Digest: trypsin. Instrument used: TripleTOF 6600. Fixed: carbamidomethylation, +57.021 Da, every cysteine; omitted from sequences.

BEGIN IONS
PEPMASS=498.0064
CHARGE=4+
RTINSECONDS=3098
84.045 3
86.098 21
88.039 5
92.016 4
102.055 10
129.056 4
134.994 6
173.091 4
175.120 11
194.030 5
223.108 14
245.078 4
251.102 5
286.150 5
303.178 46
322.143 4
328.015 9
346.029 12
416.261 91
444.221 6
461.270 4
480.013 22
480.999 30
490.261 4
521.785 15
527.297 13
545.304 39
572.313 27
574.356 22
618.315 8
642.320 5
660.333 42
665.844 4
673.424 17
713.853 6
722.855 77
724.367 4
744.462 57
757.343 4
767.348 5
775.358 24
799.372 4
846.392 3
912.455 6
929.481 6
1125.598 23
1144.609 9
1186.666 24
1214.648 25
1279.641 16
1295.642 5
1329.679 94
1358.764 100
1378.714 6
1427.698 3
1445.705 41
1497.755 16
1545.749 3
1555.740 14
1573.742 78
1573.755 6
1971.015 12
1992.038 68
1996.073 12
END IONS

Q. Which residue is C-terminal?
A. Arginine, i.e. R.

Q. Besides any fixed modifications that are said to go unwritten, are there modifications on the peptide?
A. Negative.

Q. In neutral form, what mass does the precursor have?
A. With 1.00728 as the proton mass, (m/z − 1.00728) × 4 = 1987.996 Da.

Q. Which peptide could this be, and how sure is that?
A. SGTRREELLTADDELQR, 0.99

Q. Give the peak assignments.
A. y1 at 175.120, y2 at 303.178, y3 at 416.261, y4 at 545.304, y5 at 660.333, y6 at 775.358, y7 at 846.392, b8 at 929.481, b9 2+ at 521.785, b10 2+ at 572.313, b11 at 1214.648, b12 at 1329.679, b13 2+ at 722.855, b14 at 1573.742, y2-NH3 at 286.150, y4-H2O at 527.297, y5-H2O at 642.320, y6-H2O at 757.343, b7-NH3 at 799.372, b8-NH3 at 912.455, b10-H2O at 1125.598, b13-H2O 2+ at 713.853, b14-H2O at 1555.740, a14 at 1545.749, int TA at 173.091, int DE at 245.078, immonium E-H2O at 84.045, immonium L/I at 86.098, immonium D at 88.039, immonium E at 102.055

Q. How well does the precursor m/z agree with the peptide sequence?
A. Theoretical m/z 498.0054; mass error +2.1 ppm.

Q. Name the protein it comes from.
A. Transcription termination factor Rho (rho, A0ACD4XSB8), residues 363 to 379.

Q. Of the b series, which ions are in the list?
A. b8, b9, b10, b11, b12, b13 and b14.